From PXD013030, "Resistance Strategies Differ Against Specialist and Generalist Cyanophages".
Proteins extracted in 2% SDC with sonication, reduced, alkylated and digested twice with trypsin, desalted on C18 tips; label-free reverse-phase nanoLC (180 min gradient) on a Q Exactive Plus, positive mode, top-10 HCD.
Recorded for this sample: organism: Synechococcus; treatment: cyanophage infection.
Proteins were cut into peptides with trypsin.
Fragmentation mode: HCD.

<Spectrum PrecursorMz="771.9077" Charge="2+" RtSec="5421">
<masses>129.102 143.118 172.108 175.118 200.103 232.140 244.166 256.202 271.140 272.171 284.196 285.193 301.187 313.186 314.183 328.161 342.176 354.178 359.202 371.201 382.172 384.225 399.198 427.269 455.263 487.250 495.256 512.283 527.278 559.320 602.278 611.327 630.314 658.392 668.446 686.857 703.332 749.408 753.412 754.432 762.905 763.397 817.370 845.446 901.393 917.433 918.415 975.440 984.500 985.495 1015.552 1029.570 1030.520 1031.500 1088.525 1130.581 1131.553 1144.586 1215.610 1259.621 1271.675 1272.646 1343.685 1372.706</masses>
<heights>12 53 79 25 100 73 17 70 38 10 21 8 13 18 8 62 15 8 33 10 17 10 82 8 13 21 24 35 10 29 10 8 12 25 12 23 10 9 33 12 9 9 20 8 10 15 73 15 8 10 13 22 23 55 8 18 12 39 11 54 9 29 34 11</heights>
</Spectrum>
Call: [Carbamidomethyl]-LLEDDNKVTVSPR
Certainty: leaning
Neutral mass: 1541.801 Da
Fragment annotation: 256.202 a2, 1259.621 y11, 143.118 a1, 359.202 y3, 559.320 y5, 175.118 y1, 658.392 y6, 686.857 y12++, 284.196 b2, 1130.581 y10, 342.176 y3-NH3, 1015.552 y9, 630.314 y11++, 1372.706 y12, 272.171 y2, 985.495 b8 13C, 762.905 parent-H2O++, 763.397 parent-NH3++, 984.500 b8